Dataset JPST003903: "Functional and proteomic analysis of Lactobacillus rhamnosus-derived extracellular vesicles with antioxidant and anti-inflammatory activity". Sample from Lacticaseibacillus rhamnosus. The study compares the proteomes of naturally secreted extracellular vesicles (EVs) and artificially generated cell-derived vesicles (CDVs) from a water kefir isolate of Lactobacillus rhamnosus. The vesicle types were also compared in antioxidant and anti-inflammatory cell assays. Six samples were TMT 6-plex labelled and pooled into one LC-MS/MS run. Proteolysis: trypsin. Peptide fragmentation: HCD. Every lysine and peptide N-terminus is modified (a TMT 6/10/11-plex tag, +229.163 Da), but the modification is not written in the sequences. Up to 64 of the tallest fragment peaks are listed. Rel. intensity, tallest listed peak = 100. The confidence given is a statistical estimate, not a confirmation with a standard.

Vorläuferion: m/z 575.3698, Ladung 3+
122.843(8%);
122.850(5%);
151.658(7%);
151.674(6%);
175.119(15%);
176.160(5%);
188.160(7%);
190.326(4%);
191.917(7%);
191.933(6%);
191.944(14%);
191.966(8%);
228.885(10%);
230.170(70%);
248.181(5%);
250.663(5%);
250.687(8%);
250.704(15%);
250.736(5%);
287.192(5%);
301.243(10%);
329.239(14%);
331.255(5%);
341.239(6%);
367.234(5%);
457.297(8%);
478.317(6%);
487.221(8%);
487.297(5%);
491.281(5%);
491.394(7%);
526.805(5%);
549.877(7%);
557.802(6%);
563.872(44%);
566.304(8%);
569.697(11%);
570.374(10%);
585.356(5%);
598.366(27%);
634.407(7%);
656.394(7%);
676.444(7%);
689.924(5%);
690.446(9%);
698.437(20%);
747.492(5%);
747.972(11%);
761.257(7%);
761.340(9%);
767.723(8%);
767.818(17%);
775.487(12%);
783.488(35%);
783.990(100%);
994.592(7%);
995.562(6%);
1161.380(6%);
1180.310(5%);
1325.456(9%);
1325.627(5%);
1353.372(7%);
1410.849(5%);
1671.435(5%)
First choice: VQQALKPGVLGR (high)
PTMs: only the fixed ones | Chemical formula: C72[13C]8H140N20[15N]2O19 | Theoretical neutral mass: 1723.0874 Da | Precursor mass error: +0.1 ppm | Backbone bonds with an ion: 8 of 11 | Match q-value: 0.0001
Annotation:
* 175.119 = y1
* 230.170 = whole tag
* 301.243 = a1
* 329.239 = b1
* 367.234 = int. PGVL
* 457.297 = b2
* 478.317 = y7++
* 563.872 = b6++
* 569.697 = precursor-NH3+++
* 570.374 = y9++
* 585.356 = b3
* 598.366 = y6
* 634.407 = y10++
* 656.394 = b4
* 689.924 = y11-NH3++
* 690.446 = b9++
* 698.437 = y11++